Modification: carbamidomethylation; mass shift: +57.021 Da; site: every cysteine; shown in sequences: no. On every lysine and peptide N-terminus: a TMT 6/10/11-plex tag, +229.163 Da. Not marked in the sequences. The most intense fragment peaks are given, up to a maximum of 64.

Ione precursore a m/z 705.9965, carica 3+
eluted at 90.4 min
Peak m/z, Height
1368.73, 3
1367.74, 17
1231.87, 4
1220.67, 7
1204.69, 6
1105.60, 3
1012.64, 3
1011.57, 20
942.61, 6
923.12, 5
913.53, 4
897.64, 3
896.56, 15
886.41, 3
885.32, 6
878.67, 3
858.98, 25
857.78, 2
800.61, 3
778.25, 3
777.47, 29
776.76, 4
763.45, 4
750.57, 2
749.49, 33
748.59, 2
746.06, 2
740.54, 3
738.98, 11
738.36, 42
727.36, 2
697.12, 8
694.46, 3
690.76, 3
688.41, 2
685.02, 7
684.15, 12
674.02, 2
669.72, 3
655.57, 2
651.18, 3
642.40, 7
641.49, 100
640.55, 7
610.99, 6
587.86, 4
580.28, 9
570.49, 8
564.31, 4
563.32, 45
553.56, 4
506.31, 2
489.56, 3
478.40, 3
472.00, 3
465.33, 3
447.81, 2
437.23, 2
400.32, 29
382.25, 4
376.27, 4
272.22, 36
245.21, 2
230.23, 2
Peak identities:
272.22,y2 +PR
400.32,y3 +Q
563.32,y4 +Y
749.49,y5 +W
896.56,y6 +F
1011.57,y7 +D
506.31,y7^2+
587.86,y8^2+ +Y
738.36,y11^2+ +P(ox)MG
570.49,b4
641.49,b5 +A
942.61,b8 +P(ox)MG
472.00,b8^2+
1105.60,b9 +Y
553.56,b9^2+
1220.67,b10 +D
610.99,b10^2+
1367.74,b11 +F
684.15,b11^2+
777.47,b12^2+ +W
858.98,b13^2+ +Y
923.12,b14^2+ +Q
564.31,y4 13C
642.40,b5 13C
750.57,y5 13C
897.64,y6 13C
1012.64,y7 13C
1368.73,b11 13C
Peptide: PGDAAP(ox)MGYDFWYQPR
Reliability: 0.65
Lower-ranked matches: PGDAAPM(ox)GYDFWYQPR [0.30]
From protein: Methanethiol oxidase (Selenbp1, P17563) | Position in protein: 180-195 | Protein's organism: Mus musculus | Precursor neutral mass: 2114.968 Da

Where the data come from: This one is from Mus musculus. Cross-sectional aging study of hearts from genetically diverse Diversity Outbred mice at 6, 12 and 18 months of age, combining transcriptome and TMT proteome data to find age-related changes and genetic loci modulating them. Ten mice of mixed age and sex were labelled per TMT 10-plex batch, and each batch was fractionated. Sample conditions: strain: Diversity Outbred; material: heart; mixed in run: 10 mice of ages 6, 12 and 18 months, both sexes. Protease for the digest: trypsin. Spectra from Orbitrap Fusion, fragmentation method CID. Expect fragment mass errors of up to 0.5 m/z.